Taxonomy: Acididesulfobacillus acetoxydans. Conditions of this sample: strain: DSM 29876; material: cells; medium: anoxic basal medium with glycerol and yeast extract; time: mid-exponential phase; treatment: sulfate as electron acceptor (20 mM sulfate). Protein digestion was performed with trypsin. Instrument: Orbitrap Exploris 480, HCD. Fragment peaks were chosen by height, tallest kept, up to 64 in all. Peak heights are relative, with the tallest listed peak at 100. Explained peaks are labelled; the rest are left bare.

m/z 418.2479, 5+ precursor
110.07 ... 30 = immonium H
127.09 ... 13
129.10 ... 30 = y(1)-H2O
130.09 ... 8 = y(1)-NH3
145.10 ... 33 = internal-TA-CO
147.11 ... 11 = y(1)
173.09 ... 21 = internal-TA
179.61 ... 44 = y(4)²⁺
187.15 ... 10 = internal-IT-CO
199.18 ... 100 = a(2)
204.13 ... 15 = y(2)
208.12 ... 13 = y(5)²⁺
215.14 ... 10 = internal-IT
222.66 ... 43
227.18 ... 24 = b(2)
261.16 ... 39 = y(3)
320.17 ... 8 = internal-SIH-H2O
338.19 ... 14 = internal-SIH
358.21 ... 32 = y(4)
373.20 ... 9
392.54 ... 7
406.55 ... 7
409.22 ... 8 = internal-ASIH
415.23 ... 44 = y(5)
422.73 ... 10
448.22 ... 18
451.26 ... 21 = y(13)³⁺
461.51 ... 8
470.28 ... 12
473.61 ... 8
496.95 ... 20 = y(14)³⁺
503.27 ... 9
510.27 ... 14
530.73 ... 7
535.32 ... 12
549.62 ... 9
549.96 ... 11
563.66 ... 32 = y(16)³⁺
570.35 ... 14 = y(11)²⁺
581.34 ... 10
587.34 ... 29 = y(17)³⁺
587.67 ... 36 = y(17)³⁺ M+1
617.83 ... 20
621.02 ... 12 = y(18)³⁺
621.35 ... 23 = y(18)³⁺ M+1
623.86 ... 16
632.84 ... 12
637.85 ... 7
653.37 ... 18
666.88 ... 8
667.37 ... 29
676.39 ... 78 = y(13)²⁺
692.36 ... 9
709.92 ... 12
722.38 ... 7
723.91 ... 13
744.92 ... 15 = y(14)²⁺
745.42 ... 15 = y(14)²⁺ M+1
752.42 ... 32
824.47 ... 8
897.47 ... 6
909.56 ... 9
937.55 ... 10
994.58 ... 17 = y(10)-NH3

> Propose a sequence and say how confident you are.
IITASIHPDKIRDVIGPGGK
ID confidence: 99%

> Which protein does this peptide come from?
Polyribonucleotide nucleotidyltransferase (pnp, A0A8S0WH99), residues 560 to 579.